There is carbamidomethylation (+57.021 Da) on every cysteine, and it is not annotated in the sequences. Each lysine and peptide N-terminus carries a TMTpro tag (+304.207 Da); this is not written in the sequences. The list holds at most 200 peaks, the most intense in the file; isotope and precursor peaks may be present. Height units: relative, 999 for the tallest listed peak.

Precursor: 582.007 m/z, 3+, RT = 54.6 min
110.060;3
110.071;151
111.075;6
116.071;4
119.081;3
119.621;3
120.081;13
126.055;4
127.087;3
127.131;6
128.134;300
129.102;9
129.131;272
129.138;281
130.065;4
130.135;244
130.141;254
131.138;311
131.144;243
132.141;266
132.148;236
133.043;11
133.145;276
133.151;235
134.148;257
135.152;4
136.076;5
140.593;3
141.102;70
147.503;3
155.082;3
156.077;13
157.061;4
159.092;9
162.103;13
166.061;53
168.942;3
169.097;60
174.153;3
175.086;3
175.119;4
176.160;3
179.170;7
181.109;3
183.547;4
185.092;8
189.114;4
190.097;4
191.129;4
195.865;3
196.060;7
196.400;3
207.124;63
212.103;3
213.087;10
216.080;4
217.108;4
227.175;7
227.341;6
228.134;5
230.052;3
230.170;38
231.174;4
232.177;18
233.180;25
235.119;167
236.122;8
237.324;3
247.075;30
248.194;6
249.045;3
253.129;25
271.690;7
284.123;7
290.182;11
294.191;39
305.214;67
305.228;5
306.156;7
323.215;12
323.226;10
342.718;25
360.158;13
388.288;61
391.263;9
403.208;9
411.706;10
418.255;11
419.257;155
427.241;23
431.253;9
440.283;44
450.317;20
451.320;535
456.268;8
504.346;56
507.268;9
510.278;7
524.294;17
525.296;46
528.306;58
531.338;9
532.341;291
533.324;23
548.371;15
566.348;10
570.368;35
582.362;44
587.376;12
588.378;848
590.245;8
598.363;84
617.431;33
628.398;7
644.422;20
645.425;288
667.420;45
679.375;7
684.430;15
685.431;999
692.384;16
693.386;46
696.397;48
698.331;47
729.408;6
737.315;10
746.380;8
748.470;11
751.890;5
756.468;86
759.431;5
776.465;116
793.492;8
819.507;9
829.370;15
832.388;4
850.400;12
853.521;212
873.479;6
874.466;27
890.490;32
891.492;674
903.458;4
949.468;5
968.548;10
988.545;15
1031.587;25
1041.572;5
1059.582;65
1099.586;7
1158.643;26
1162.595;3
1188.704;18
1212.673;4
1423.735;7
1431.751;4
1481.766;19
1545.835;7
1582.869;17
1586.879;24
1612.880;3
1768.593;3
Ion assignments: 451.320: y1 +K, 588.378: y2 +H, 685.431: y3 +P, 756.468: y4 +A, 853.521: y5 +P, 968.548: y6 +D, 1099.586: y7 +M, 1212.673: y8 +L, 419.257: b1 +N, 532.341: b2 +L, 645.425: b3 +L, 776.465: b4 +M, 891.492: b5 +D, 988.545: b6 +P, 1059.582: b7 +A, 570.368: y2-18, 667.420: y3-18, 628.398: b3-17, 873.479: b5-18, 874.466: b5-17, 1041.572: b7-18, 391.263: a1, 504.346: a2, 617.431: a3, 748.470: a4, 1031.587: a7, 141.102: internal PA-28, 169.097: internal PA, 185.092: internal DP-28, 207.124: internal PH-28, 213.087: internal DP, 227.175: internal LL, 235.119: internal PH, 247.075: internal MD, 284.123: internal DPA, 306.156: internal APH, 360.158: internal LMD, 403.208: internal PAPH, 110.071: H immonium, 305.214: tag ion, 127.131: reporter, 128.134: reporter, 129.131: reporter, 129.138: reporter, 130.135: reporter, 130.141: reporter, 131.138: reporter, 131.144: reporter, 132.141: reporter, 132.148: reporter, 133.145: reporter, 133.151: reporter, 134.148: reporter, 135.152: reporter, 111.075: H immonium 13C, 236.122: internal PH 13C
Suggested sequence: NLLMDPAPHK
Assignment confidence: very high, 99%
Other possibilities: none
Theoretical neutral mass: 1742.9999 Da; Share of listed intensity explained: 85%; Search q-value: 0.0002; From protein: Microtubule-associated protein 1S (Map1s, P0C5W1); Protein positions: 107-116; Species: Rattus norvegicus; Measured neutral mass: 1742.999 Da

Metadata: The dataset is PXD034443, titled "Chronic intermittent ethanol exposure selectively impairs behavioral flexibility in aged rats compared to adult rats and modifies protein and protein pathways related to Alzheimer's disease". Species: Rattus norvegicus. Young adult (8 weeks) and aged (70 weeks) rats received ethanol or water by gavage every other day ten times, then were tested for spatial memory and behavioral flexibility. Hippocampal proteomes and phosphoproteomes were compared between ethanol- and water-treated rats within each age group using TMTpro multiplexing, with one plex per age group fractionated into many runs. Experimental condition: material: hippocampus; time: aged (70 weeks old at start); tmt mix: ethanol gavage and water gavage rats; fraction: 10. The proteins were cleaved with trypsin. The peptides were measured on Q Exactive HF.